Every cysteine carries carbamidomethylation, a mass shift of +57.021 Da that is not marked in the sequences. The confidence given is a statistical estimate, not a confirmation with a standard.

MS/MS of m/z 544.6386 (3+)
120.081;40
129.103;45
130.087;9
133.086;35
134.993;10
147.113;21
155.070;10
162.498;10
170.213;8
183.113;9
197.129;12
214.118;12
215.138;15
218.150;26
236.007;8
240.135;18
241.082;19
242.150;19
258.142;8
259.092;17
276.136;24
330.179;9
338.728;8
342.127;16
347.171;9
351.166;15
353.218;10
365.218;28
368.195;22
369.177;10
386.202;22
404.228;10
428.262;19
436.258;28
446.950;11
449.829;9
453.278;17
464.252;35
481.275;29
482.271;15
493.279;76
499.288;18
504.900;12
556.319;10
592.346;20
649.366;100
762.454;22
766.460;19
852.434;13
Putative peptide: QLGSIIEELGVGAFAK (99%)
Molecular formula: C74H122N18O23
Theoretical neutral mass: 1630.8930 Da
Precursor error: +0.6 ppm
Intensity explained: 63%
What each peak is:
mz,ion
147.113,y1+
218.150,y2+
365.218,y3+
183.113,y3++
436.258,y4+
493.279,y5+
592.346,y6+
649.366,y7+
762.454,y8+
242.150,b2+
386.202,b4+
499.288,b5+
129.103,y1-H2O+
130.087,y1-NH3+
368.195,b4-H2O+
369.177,b4-NH3+
481.275,b5-H2O+
214.118,GVG internal
241.082,EE-H2O internal
259.092,EE internal
276.136,GAF internal
347.171,GAFA internal
120.081,imm(F)

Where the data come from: Proteolysis was carried out with trypsin. Setup: Q Exactive, HCD.